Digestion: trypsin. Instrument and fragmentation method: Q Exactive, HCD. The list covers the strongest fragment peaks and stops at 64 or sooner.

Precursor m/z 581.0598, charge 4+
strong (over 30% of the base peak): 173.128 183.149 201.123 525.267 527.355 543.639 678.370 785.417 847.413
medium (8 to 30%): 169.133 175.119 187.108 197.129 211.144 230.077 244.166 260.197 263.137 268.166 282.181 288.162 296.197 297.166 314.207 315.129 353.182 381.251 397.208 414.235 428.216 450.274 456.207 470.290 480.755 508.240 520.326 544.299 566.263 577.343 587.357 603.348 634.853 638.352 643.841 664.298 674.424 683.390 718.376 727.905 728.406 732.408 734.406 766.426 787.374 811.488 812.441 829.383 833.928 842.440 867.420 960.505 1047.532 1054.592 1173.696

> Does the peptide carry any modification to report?
No.

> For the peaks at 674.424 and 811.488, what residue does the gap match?
Delta = 137.064; match: histidine (H) (residue mass 137.059).

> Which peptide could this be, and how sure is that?
PIADQLNDVSDVDKHFPGLLK [99%]

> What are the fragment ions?
183.149: a2, 187.108: int(VS), 211.144: b2, 230.077: int(ND), 260.197: y2, 268.166: int(PGL), 282.181: b3, 315.129: int(ADQ), 381.251: int(PGLL), 397.208: b4, 428.216: int(IADQ), 470.290: y8²⁺, 508.240: b5-NH3, 525.267: b5, 527.355: y5, 577.343: y10²⁺, 634.853: y11²⁺, 638.352: b6, 674.424: y6, 678.370: y12²⁺, 727.905: y13²⁺, 728.406: y13²⁺ isotope, 785.417: y14²⁺, 811.488: y7, 833.928: y15-NH3²⁺, 842.440: y15²⁺, 867.420: b8, 1047.532: y19-NH3²⁺